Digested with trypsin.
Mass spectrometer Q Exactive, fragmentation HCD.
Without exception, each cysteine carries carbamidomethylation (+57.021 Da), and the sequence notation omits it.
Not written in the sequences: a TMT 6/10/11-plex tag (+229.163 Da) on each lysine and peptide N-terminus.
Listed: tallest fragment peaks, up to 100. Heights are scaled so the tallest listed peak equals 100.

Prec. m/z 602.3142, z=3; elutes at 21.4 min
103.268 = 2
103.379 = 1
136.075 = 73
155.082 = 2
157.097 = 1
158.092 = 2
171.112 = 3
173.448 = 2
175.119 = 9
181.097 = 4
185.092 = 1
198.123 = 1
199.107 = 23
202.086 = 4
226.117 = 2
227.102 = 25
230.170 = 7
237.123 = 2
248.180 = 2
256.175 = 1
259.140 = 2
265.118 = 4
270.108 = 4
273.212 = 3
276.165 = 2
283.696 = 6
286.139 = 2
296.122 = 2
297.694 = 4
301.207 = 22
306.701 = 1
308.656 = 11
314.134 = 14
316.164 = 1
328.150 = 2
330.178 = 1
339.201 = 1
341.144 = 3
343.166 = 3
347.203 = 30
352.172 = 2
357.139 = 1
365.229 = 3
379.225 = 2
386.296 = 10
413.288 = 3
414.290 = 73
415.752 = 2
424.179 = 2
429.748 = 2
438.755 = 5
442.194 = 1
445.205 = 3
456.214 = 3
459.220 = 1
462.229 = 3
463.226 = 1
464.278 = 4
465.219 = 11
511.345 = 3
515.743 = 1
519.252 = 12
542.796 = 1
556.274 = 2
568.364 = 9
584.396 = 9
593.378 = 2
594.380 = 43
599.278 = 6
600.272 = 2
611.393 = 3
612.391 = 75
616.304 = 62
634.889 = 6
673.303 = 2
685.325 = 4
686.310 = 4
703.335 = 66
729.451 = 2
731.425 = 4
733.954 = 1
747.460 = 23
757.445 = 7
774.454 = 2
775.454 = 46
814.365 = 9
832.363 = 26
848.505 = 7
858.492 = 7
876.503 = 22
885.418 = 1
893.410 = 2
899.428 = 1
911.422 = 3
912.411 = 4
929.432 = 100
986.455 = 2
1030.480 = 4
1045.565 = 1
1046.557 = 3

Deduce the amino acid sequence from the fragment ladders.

The precursor ion (m/z 602.3142, charge 3+) has a neutral mass of 1803.921 Da.

y ladder (C-terminus first), start = water + proton (19.018):
y1 175.119: +156.101 = R
y2 276.165: +101.046 = T
y3 347.203: +71.038 = A
y4 462.229: +115.026 = D
y5 519.252: +57.023 = G
y6 616.304: +97.052 = P
y7 703.335: +87.031 = S
y9 929.432: +226.097 = a gap that could be E + P
y10 1030.480: +101.048 = T
From the end of the y ladder to the whole peptide (MH+): 774.45 = a stretch of undetermined residues

From the N-terminus, the b series, with one proton (1.007) as its origin:
b1 301.207: +300.200 = A with the terminal +229.16
b2 414.290: +113.083 = L/I
b3 511.345: +97.055 = P
b4 612.391: +101.046 = T
b5 775.454: +163.063 = Y
b6 876.503: +101.049 = T

Result: ALPTYT(226.097 Da)SPGDATR, incomplete where a mass is shown. I and L are not distinguished.

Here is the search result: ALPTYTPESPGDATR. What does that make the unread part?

The gap of 226.097 is PE, calculated 226.095.
The whole peptide comes to 1803.921 Da, against 1803.921 measured.

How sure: 0.99
Ions assigned: 929.432 (y9), 612.391 (b4), 136.075 (immonium Y), 414.290 (b2), 703.335 (y7), 616.304 (y6), 775.454 (b5), 594.380 (b4-18), 347.203 (y3), 227.102 (internal PE), 747.460 (a5), 199.107 (internal PT), 876.503 (b6), 301.207 (b1), 314.134 (internal PES), 519.252 (y5), 308.656 (y6^2+), 465.219 (y9^2+), 386.296 (a2), 175.119 (y1), 584.396 (a4), 814.365 (y8-18), 757.445 (b5-18), 230.170 (tag ion), 858.492 (b6-18), 848.505 (a6), 599.278 (y6-17), 912.411 (y9-17), 685.325 (y7-18), 686.310 (y7-17), 270.108 (internal PGD), 1030.480 (y10), 181.097 (internal PT-18), 265.118 (internal TY), 911.422 (y9-18), 343.166 (y7-18^2+), 273.212 (a1), 511.345 (b3), 456.214 (y9-18^2+), 341.144 (internal PGDA), 462.229 (y4), 445.205 (y4-17), 171.112 (internal PT-28), 296.122 (internal PES-18), 237.123 (internal TY-28), 352.172 (y7^2+), 155.082 (internal PG), 276.165 (y2), 158.092 (y1-17), 328.150 (internal TPE), 259.140 (y2-17), 442.194 (internal PGDAT), 185.092 (internal SP), 357.139 (internal SPGD), 157.097 (internal SP-28), 330.178 (y3-17), 515.743 (y10^2+)